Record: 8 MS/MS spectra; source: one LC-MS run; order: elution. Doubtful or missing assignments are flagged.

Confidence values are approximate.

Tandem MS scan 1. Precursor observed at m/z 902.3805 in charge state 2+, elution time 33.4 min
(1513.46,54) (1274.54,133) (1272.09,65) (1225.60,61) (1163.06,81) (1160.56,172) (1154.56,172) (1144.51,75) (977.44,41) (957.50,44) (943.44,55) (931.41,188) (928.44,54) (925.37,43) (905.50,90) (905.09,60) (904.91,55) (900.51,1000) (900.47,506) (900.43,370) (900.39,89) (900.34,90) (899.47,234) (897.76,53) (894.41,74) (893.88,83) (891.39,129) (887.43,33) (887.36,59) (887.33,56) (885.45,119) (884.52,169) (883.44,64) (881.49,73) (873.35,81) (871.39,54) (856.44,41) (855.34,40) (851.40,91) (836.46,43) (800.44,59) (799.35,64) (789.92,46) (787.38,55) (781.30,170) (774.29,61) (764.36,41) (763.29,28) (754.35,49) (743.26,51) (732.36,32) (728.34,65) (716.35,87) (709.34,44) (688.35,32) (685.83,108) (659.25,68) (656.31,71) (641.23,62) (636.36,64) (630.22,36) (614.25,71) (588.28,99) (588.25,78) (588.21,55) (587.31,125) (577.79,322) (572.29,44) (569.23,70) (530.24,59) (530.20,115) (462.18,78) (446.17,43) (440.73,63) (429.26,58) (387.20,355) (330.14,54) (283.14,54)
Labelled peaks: 387.20 is y3, 588.28 is y5, 931.41 is y8, 1274.54 is y11, 781.30 is y14++, 530.20 is b5, 659.25 is b6, 774.29 is b7, 873.35 is b8, 799.35 is y7-NH3, 641.23 is b6-H2O, 855.34 is b8-H2O, 893.88 is prec-NH3++
Proposed sequence: LEGDDEDVDEVSNPDR
Match confidence: 90%
Mass error: +1.2 ppm
Explained intensity: 19%
Bonds covered: 7 of 15
Neutral mass: 1802.746 Da

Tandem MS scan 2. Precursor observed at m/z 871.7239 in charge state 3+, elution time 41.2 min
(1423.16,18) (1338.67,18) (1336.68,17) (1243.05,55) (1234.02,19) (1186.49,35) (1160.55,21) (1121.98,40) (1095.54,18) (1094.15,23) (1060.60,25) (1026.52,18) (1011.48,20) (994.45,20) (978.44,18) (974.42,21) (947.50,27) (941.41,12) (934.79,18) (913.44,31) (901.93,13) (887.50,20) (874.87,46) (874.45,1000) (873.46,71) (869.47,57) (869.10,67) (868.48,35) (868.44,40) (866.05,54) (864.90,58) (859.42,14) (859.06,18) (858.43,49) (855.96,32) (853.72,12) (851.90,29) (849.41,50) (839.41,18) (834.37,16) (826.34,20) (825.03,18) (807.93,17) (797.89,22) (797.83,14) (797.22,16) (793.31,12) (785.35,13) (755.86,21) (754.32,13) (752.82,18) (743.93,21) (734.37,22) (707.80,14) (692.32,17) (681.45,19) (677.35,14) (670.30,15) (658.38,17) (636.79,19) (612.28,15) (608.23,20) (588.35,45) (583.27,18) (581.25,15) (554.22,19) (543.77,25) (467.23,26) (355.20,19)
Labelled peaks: 543.77 is y10++, 636.79 is y12++, 1121.98 is y20++, 1186.49 is y21++, 1243.05 is y22++, 734.37 is b6, 849.41 is b7, 1234.02 is b22++, 994.45 is b8-H2O, 866.05 is prec-NH3+++
Proposed sequence: KLETFDDYVDDADNSTHNVTADK
Match confidence: 90%
Mass error: -0.6 ppm
Explained intensity: 12%
Bonds covered: 8 of 22
Neutral mass: 2612.150 Da

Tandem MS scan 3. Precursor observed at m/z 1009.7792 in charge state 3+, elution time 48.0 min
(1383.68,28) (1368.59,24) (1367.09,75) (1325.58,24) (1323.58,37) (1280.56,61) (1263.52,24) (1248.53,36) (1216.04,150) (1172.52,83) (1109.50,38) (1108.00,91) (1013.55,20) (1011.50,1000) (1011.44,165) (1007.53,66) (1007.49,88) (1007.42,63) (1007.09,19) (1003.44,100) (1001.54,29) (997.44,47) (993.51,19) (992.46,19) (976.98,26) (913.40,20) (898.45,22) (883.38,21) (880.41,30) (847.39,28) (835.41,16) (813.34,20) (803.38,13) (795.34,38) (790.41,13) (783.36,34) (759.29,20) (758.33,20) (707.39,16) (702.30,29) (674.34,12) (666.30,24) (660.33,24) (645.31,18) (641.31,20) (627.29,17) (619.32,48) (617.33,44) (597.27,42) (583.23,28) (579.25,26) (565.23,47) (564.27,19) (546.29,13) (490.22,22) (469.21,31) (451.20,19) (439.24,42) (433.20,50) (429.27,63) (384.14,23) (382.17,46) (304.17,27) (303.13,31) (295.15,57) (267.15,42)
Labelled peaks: 641.31 is y10++, 1108.00 is y18++, 1172.52 is y19++, 1216.04 is y20++, 1323.58 is y22++, 1367.09 is y23++, 295.15 is b2, 382.17 is b3, 469.21 is b4, 597.27 is b5, 813.34 is b7, 451.20 is b4-H2O, 795.34 is b7-H2O, 267.15 is a2
Proposed sequence: FFSSQSENDM[+15.9949]ISLDEYVENM[+15.9949]KPEQK
Match confidence: 90%
Mass error: -0.1 ppm
Explained intensity: 21%
Bonds covered: 7 of 24
Neutral mass: 3026.316 Da

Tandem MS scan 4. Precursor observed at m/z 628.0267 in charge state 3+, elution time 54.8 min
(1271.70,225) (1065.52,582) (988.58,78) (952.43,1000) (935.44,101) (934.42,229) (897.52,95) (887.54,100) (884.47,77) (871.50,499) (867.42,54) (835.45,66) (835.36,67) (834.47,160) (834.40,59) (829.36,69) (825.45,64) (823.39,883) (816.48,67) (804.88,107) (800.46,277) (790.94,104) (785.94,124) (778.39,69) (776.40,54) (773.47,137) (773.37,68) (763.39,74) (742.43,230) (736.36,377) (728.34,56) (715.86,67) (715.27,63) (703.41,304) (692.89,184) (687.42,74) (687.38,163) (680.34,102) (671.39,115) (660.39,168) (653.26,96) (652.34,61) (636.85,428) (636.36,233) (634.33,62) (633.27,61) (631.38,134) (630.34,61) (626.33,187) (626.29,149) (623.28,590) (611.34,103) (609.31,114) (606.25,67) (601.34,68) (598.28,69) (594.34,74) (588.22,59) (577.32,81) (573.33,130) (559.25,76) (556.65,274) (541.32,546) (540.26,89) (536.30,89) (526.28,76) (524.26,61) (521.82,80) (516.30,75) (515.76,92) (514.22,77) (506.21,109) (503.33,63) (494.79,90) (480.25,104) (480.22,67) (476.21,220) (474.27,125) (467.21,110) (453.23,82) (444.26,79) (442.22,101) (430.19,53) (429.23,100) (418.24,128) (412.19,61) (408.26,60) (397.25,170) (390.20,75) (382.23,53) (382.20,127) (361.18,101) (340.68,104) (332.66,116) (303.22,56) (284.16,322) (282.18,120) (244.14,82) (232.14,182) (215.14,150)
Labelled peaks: 303.22 is y2, 503.33 is y4, 703.41 is y6, 816.48 is y7, 887.54 is y8, 444.26 is y8++, 988.58 is y9, 494.79 is y9++, 1271.70 is y12, 636.36 is y12++, 692.89 is y13++, 742.43 is y14++, 785.94 is y15++, 834.47 is y16++, 556.65 is y16+++, 215.14 is b2, 825.45 is y16-H2O++
Proposed sequence: LTPSVLPDATAIAESLKR
Match confidence: 90%
Mass error: +0.6 ppm
Explained intensity: 17%
Bonds covered: 11 of 17
Neutral mass: 1881.058 Da

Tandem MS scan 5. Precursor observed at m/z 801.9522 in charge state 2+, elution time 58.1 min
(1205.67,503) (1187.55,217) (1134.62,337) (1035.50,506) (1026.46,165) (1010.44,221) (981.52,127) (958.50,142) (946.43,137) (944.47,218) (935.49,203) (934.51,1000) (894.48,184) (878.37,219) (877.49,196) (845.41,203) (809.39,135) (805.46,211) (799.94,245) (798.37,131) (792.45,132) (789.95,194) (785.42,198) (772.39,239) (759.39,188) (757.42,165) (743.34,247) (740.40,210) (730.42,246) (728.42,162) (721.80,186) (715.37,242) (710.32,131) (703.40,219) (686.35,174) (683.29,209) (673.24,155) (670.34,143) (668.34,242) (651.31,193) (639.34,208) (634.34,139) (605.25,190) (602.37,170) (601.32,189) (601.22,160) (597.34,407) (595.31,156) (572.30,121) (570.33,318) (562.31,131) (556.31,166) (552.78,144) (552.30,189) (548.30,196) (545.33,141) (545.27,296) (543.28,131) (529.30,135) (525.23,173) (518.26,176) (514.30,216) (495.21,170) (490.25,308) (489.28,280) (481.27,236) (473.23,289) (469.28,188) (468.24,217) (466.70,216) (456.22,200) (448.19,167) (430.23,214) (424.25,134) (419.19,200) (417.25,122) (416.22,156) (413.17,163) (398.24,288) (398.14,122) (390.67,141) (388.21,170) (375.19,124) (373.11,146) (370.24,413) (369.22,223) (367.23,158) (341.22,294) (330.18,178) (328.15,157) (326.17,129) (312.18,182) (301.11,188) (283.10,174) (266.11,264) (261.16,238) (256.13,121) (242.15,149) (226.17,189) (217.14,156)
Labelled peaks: 489.28 is y5, 602.37 is y6, 730.42 is y8, 877.49 is y9, 934.51 is y10, 1134.62 is y12, 1205.67 is y13, 398.24 is b4, 469.28 is b5, 556.31 is b6, 370.24 is a4
Proposed sequence: LANVASLGFGAIVSAGR
Match confidence: 99%
Mass error: +0.6 ppm
Explained intensity: 18%
Bonds covered: 8 of 16
Neutral mass: 1601.890 Da

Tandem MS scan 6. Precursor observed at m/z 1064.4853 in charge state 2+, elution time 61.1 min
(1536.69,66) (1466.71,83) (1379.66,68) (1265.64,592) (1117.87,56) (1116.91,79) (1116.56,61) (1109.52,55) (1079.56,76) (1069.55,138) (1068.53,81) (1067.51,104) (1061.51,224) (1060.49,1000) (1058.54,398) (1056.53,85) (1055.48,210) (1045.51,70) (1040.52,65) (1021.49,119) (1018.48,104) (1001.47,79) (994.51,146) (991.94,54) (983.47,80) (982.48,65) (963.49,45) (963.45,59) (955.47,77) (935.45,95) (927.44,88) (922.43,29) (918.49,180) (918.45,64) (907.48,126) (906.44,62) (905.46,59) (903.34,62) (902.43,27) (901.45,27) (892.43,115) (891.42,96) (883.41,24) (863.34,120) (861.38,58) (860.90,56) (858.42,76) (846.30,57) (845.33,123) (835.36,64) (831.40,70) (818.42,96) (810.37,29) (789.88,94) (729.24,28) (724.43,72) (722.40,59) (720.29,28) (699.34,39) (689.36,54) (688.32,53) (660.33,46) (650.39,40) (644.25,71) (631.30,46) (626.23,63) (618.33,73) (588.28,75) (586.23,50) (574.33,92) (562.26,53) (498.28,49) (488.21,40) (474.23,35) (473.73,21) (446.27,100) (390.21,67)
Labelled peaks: 446.27 is y3, 574.33 is y4, 907.48 is y6, 994.51 is y7, 1265.64 is y10, 1379.66 is y11, 1466.71 is y12, 935.45 is y16++, 863.34 is b8, 1536.69 is y13-NH3, 644.25 is b6-H2O, 845.33 is b8-H2O, 846.30 is b8-NH3, 1055.48 is prec-H2O++
Proposed sequence: EETQSSSNPSSSWFQWIK
Match confidence: 90%
Mass error: +0.7 ppm
Explained intensity: 26%
Bonds covered: 8 of 17
Neutral mass: 2126.956 Da

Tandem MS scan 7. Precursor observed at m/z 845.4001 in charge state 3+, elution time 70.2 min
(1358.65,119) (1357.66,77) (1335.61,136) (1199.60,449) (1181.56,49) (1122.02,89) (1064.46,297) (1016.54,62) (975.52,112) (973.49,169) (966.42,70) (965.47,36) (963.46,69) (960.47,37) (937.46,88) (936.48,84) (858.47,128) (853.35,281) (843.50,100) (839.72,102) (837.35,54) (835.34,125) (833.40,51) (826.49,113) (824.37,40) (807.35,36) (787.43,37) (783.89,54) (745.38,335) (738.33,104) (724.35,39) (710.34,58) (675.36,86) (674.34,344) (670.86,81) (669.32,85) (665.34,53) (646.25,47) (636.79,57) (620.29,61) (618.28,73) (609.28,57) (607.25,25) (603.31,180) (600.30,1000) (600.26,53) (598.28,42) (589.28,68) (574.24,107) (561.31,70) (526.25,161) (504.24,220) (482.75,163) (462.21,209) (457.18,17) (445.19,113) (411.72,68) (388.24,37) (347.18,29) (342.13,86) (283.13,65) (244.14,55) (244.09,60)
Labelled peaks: 504.24 is y4, 603.31 is y5, 674.34 is y6, 745.38 is y7, 858.47 is y8, 973.49 is y9, 1199.60 is y11, 600.30 is y11++, 1357.66 is y13, 462.21 is b3, 738.33 is b5, 853.35 is b6, 1064.46 is b8, 1335.61 is b11, 1181.56 is y11-H2O, 783.89 is y15-H2O++, 963.46 is y18-H2O++, 445.19 is b3-NH3, 574.24 is b4-NH3, 835.34 is b6-H2O, 839.72 is prec-NH3+++, 342.13 is int(PED), 526.25 is int(PEDLA)
Proposed sequence: QFWEFDPNLGTPEDLAAVEEAR
Match confidence: 99%
Mass error: +0.9 ppm
Explained intensity: 65%
Bonds covered: 12 of 21
Neutral mass: 2533.178 Da

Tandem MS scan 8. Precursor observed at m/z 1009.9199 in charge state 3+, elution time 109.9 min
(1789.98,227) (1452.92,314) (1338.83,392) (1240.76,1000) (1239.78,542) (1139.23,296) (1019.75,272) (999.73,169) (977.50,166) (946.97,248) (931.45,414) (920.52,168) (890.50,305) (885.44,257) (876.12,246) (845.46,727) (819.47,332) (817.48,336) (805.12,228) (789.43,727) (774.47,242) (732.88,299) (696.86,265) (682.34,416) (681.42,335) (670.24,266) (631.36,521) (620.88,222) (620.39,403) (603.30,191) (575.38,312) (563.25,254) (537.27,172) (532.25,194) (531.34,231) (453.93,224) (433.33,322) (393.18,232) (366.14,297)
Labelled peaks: 817.48 is y8, 1239.78 is y12, 620.39 is y12++, 1338.83 is y13, 563.25 is b6
Proposed sequence: GSDFGVYGIIGGGIVALLVPVLLSVVLNGTK
Match confidence: 60%
Other candidates: none of these, probability 40%
Neutral mass: 3026.738 Da

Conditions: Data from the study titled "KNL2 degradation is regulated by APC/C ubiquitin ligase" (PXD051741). The sample material stems from Arabidopsis thaliana. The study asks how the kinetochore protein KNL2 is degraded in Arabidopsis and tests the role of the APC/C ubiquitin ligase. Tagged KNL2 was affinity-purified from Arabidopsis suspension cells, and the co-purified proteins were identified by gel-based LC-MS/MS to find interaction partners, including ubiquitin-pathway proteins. Sample conditions: extract: IgG bead affinity purification, in-gel tryptic digest. Protease: trypsin. Instrument of acquisition: maXis.